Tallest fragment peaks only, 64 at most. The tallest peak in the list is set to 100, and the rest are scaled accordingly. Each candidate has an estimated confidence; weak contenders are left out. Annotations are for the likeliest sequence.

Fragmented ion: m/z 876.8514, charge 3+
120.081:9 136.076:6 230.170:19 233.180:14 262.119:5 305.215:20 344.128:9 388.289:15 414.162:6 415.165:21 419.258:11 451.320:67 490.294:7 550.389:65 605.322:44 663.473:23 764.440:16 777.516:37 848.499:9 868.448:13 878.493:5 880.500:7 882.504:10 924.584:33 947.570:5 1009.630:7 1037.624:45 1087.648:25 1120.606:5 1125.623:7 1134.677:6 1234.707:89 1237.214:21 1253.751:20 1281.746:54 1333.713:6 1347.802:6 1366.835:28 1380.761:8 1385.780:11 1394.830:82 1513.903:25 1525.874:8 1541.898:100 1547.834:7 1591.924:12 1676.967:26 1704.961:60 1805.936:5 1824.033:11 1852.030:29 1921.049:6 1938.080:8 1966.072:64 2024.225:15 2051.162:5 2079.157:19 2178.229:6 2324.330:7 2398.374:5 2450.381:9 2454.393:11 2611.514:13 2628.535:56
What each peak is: 451.320: y1+, 550.389: y2+, 663.473: y3+, 777.516: y4+, 924.584: y5+, 1087.648: y6+, 1234.707: y7+, 1347.802: y8+, 1591.924: y10+, 2024.225: y11+, 419.258: b1+, 490.294: b2+, 605.322: b3+, 1037.624: b4+, 1134.677: b5+, 1281.746: b6+, 1394.830: b7+, 1541.898: b8+, 1704.961: b9+, 1852.030: b10+, 1966.072: b11+, 2079.157: b12+, 2178.229: b13+, 1009.630: a4+, 1253.751: a6+, 1366.835: a7+, 1513.903: a8+, 1676.967: a9+, 1824.033: a10+, 1938.080: a11+, 2051.162: a12+, 2628.535: precursor+, 262.119: FN internal, 120.081: F immonium, 136.076: Y immonium, 305.215: intact tag
Sequences that fit:
#1 (tmtpro)-NADK(tmtpro)PFLFYFNIVK(tmtpro), very high, 99%
Elemental formula: C109[13C]21H197N21[15N]6O29 | Intensity explained: 80% | Cleavages seen: 13 of 13 | Protein match: Choline transporter-like protein 2 (Slc44a2, B4F795) | Species: Rattus norvegicus | Residues whose order the peaks leave open: none

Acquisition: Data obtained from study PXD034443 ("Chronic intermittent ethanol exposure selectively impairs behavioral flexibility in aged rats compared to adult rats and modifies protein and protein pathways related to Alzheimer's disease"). Sample species: Rattus norvegicus. Recorded for this sample: material: hippocampus; time: young adult (8 weeks old at start); tmt mix: ethanol gavage and water gavage rats; fraction: 1. Digested with trypsin. Mass spectrometer: Q Exactive HF.